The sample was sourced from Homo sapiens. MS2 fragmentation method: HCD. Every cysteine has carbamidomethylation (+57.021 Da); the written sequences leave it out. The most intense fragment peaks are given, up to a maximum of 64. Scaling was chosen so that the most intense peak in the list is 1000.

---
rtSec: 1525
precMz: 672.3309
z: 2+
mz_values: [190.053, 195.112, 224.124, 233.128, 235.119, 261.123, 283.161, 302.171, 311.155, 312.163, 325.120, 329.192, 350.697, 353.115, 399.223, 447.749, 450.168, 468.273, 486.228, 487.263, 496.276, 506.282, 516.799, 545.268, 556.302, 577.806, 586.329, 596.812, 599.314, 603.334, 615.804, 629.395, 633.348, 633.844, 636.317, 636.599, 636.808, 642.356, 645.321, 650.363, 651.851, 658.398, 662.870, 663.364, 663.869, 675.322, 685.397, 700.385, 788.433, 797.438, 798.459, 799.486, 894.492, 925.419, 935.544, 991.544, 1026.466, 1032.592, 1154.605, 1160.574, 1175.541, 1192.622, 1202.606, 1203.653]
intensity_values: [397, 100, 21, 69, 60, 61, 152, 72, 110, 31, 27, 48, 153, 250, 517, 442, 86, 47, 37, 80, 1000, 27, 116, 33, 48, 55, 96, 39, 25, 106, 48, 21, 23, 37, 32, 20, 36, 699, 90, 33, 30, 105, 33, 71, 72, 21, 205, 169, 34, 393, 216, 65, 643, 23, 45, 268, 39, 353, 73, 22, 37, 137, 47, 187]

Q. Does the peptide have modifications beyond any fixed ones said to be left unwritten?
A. Yes, it is modified: acetylation on the N-terminus and oxidation on M1.

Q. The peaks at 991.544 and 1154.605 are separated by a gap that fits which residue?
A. They sit 163.061 apart, and that matches tyrosine (Y) (residue mass 163.063).

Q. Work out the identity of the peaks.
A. 506.282 is y4, 603.334 is y5 +P, 302.171 is y5 2+, 700.385 is y6 +P, 350.697 is y6 2+, 797.438 is y7 +P, 399.223 is y7 2+, 894.492 is y8 +P, 447.749 is y8 2+, 991.544 is y9 +P, 496.276 is y9 2+, 1154.605 is y10 +Y, 577.806 is y10 2+, 190.053 is b1 +[+42.0106]-M[+15.9949], 353.115 is b2 +Y, 450.168 is b3 +P, 325.120 is a2, 195.112 is int(PP), 233.128 is int(YP-CO), 235.119 is int(PH), 261.123 is int(YP)

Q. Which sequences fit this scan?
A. [+42.0106]-M[+15.9949]YPPPPPPPHR - high, 99%

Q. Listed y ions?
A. y4, y5, y6, y7, y8, y9 and y10.

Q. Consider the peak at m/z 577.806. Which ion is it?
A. At m/z 577.806 the ion is y10 2+, which denotes the last 10 residues (YPPPPPPPHR), charge 2+.

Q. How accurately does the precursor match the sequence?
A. The mass error is -1.5 ppm, as the calculated m/z is 672.3319.